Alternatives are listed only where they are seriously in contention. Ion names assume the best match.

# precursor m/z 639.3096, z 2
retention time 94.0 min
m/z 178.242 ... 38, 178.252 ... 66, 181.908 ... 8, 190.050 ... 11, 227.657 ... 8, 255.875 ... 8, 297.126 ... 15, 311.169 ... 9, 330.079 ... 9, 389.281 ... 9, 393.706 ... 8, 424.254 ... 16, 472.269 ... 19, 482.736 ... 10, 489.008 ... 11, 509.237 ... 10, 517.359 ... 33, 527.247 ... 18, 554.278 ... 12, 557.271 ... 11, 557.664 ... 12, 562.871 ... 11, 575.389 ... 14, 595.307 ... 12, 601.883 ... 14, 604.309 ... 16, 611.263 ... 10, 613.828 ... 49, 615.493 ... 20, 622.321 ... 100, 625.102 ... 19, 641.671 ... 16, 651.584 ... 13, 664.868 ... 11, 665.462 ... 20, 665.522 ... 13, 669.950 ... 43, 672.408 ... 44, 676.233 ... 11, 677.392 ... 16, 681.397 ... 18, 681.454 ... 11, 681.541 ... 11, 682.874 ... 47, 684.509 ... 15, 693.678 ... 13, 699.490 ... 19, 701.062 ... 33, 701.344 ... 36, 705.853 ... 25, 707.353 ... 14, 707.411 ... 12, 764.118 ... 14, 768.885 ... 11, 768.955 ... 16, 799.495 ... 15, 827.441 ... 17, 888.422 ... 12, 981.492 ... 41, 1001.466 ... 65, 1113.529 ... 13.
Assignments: 297.126 y2 | 482.736 b7-NH3++ | 554.278 y4 | 701.344 y5 | 981.492 b7 | 1001.466 y7
Possible sequences:
#1 IYNWFTRMF - 0.90
Theoretical neutral mass: 1276.6063 Da; Error: -1.3 ppm; Intensity explained: 14%; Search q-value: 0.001; Stretches of unproven order: I1-Y2, N3-W4, T6-R7, M8-F9

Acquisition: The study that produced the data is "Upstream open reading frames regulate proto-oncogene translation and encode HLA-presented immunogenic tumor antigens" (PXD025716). Organism(s): Homo sapiens. Sample conditions: material: CD34-enriched hematopoietic progenitor cells from mobilized blood; clinical group: benign (no hematological malignancy); extract: HLA class I peptides (W6/32 immunoaffinity); method: nano-LC-MS/MS, Orbitrap Fusion Lumos, CID, positive. Sample preparation did not include digestion with a protease. Frag. method: CID.